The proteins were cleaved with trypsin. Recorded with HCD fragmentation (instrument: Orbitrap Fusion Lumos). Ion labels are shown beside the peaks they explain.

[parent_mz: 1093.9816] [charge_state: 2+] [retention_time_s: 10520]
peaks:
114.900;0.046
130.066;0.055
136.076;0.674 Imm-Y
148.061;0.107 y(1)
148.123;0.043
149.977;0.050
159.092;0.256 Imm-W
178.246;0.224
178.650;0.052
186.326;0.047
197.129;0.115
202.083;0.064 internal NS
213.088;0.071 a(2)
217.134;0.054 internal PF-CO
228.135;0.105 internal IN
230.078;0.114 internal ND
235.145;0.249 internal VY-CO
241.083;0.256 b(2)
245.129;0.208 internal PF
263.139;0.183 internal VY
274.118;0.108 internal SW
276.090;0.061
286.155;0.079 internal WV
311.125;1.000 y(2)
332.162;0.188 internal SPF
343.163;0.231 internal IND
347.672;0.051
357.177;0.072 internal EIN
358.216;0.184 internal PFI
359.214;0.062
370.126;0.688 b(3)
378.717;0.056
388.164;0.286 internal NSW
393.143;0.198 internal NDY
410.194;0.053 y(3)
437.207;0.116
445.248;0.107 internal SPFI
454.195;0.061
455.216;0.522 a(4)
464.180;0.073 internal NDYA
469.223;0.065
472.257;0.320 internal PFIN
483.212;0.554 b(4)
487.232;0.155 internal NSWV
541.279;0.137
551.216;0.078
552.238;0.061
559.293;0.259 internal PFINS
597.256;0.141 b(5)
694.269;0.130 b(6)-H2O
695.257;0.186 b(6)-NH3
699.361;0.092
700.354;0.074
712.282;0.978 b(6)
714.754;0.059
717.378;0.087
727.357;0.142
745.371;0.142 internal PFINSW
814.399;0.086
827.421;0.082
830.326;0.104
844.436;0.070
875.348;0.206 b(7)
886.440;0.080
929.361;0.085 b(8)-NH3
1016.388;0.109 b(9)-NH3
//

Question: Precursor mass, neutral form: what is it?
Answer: The expression (m/z − 1.00728) × 2 evaluates to 2185.949 Da.

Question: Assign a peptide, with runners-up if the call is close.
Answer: [Gln->pyro-Glu]-QEEINDYASPFINSWVYE
Probability: 0.99
Competing matches: none

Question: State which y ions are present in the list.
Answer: y1, y2 and y3.

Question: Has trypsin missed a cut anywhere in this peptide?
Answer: Zero missed sites.

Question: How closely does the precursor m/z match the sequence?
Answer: With a calculated m/z of 1093.9813, the error comes to +0.3 ppm.